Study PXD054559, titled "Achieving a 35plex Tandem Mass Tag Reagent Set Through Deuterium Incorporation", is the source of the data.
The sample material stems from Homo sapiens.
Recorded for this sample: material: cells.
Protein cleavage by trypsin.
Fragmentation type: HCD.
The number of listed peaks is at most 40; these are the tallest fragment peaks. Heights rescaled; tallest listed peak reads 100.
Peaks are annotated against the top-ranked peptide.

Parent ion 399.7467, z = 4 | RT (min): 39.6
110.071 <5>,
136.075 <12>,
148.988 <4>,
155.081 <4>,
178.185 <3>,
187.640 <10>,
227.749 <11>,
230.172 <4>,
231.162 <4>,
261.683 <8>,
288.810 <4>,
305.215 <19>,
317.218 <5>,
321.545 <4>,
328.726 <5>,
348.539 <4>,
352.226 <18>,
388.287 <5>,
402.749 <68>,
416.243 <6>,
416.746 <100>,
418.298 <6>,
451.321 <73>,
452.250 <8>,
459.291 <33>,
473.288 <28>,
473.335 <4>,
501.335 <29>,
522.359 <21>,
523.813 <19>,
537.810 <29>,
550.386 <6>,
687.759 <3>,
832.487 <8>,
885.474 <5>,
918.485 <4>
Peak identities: 416.75 -> b4++, 451.32 -> y1+, 537.81 -> b6++, 473.29 -> b5++, 522.36 -> y2+, 305.22 -> intact tag, 352.23 -> b3++, 832.49 -> b4+, 261.68 -> y2++, 231.16 -> b1++
Candidate: (tmtpro)-RLEELEAK(tmtpro) [almost certain]
Mods: a TMTpro tag on the N-terminus and a TMTpro tag on K8; Chemical formula: C58[13C]14H124N14[15N]4O21; Calculated mass: 1594.9540 Da; Precursor mass error: +2.3 ppm; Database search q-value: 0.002